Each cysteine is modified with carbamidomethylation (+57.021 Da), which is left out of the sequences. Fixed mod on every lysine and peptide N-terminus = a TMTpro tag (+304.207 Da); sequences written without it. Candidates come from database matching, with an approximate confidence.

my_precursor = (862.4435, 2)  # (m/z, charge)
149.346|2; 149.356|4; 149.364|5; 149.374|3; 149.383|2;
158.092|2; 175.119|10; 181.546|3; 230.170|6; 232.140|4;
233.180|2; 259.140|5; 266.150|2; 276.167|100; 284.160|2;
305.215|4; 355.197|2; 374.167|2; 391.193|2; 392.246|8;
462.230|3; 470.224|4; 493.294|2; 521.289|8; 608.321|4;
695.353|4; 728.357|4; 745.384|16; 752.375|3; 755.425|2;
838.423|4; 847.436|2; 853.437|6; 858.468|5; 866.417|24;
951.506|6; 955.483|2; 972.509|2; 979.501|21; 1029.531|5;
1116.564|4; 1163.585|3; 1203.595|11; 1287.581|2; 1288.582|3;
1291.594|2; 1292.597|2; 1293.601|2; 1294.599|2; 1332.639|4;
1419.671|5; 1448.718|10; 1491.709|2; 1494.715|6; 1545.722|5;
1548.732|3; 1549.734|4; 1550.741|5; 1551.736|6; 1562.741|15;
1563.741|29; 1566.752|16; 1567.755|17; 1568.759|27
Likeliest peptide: SESSGNLPSVADTR
Chance of being right: 99%
Calculated monoisotopic mass: 1722.8709 Da; Explained intensity: 61%; Source protein: A-kinase anchor protein 1, mitochondrial (Akap1, O08715); Location: 101-114; Precursor neutral mass: 1722.872 Da
Fragment matches: 158.092 y1-NH3, 175.119 y1, 259.140 y2-NH3, 266.150 internal PSV-H2O, 276.167 y2, 284.160 internal PSV, 305.215 intact tag, 355.197 internal PSVA, 374.167 y3-NH3, 391.193 y3, 392.246 b1, 462.230 y4, 470.224 internal PSVAD, 493.294 a2, 521.289 b2, 608.321 b3, 695.353 b4, 728.357 y7-NH3, 745.384 y7, 752.375 b5, 838.423 a6, 853.437 prec-H2O²⁺, 858.468 y8, 866.417 b6, 951.506 a7, 955.483 y9-NH3, 972.509 y9, 979.501 b7, 1029.531 y10, 1116.564 y11, 1163.585 b9, 1203.595 y12, 1332.639 y13, 1448.718 b12

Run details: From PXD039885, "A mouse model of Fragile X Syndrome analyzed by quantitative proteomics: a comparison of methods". The biological material was derived from Mus musculus. Sample conditions: material: cerebellum; tmt mix: wild type and Fmr1 knockout. Cleavage enzyme: trypsin. The mass spectrometer used was Orbitrap Eclipse, with HCD as the fragmentation method.